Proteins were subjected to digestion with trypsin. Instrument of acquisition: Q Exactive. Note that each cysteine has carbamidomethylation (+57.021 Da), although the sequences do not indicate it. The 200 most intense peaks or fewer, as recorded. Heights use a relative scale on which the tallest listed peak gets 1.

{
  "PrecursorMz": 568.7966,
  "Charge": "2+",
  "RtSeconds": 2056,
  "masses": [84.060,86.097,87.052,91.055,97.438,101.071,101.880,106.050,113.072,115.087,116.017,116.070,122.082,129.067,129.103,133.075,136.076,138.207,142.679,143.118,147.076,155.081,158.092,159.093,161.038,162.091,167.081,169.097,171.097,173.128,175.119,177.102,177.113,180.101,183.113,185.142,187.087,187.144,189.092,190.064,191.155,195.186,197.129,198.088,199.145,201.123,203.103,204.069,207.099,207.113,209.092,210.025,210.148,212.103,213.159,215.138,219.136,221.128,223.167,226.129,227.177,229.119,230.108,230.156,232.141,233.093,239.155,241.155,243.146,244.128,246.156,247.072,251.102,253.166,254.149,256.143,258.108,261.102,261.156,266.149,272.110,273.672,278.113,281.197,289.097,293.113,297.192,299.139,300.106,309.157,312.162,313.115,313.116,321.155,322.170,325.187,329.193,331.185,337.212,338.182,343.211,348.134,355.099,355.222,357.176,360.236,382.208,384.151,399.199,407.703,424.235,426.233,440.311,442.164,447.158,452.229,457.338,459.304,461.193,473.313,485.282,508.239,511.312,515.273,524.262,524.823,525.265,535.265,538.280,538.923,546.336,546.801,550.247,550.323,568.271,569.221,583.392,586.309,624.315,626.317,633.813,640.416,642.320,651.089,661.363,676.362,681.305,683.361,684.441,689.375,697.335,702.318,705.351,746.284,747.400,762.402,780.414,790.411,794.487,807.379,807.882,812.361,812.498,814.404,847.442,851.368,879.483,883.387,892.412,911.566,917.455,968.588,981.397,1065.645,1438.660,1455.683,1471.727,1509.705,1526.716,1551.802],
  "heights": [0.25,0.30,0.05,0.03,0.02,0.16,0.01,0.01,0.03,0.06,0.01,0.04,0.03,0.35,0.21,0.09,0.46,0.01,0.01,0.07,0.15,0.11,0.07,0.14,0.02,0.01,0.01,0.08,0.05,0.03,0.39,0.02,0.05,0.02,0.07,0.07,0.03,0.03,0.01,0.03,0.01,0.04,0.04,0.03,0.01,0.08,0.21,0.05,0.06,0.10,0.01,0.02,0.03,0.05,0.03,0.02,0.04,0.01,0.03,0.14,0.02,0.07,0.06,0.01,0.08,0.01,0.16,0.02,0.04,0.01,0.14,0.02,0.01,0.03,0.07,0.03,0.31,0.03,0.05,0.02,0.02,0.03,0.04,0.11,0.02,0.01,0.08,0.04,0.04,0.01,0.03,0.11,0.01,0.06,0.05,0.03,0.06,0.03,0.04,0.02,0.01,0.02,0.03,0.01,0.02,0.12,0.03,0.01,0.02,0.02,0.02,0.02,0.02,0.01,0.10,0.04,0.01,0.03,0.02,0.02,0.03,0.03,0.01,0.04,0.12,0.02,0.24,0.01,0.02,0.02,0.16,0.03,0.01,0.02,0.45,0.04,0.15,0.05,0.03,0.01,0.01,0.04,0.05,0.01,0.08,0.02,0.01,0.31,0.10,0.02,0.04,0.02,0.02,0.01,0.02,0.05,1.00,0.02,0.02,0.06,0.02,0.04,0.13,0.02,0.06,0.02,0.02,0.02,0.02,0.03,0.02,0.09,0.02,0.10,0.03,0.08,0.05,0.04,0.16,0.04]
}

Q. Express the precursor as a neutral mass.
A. Take the m/z, subtract 1.00728, multiply what remains by 2, and you get 1135.579 Da.

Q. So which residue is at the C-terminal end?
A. Residue: arginine (R).

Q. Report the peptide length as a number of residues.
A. Number of residues: 11.

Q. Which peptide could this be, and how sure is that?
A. {"GAEVPPAWPGR": "very strong"}

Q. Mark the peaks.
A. y1 at 175.119, y2 at 232.141, y3 at 329.193, y4 at 515.273, y5 at 586.309, y6 at 683.361, y7 at 780.414, y8 at 879.483, b2 at 129.067, b3 at 258.108, b4 at 357.176, y1-17 at 158.092, a2 at 101.071, PPA internal at 266.149, PPAW internal at 452.229, Imm-W at 159.093